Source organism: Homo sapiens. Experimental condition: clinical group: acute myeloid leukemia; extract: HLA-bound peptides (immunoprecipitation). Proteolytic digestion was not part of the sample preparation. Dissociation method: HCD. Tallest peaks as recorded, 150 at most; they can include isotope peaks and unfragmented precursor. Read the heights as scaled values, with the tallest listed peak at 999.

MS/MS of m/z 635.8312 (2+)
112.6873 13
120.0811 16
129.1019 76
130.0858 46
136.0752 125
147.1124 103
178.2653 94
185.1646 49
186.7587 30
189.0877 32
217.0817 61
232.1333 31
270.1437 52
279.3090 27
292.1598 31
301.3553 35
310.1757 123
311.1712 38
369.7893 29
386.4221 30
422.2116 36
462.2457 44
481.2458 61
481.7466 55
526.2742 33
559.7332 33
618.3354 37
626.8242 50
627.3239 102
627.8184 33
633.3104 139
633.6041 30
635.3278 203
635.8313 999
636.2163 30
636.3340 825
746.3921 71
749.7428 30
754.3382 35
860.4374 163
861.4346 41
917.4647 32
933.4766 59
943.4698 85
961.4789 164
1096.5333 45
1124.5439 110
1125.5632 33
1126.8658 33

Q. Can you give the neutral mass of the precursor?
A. The neutral mass is 1269.648 Da, from (m/z − 1.00728) × 2.

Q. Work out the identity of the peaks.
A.
y1	147.1124
y2	310.1757
b4	462.2457
b6	633.3104
b7	746.3921
b8	860.4374
b9	961.4789
b9++	481.2458
b10	1124.5439
y1-H2O	129.1019
y1-NH3	130.0858
y10-H2O	1096.5333
b8-NH3++	422.2116
b9-H2O	943.4698
precursor-H2O++	626.8242
precursor++	635.8313
Imm-F	120.0811
Imm-Y	136.0752
b9++ isotope	481.7466
precursor++ isotope	636.3340
b8 isotope	861.4346

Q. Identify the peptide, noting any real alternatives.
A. {"RSFAGNLNTYK": "99%"}

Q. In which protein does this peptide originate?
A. ATP-dependent 6-phosphofructokinase, platelet type (PFKP, Q01813), residues 385 to 395.

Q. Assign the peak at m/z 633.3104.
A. m/z 633.3104 is labelled b6, which refers to the first 6 residues (RSFAGN), charge 1+.

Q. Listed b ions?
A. b4, b6, b7, b8, b9 and b10.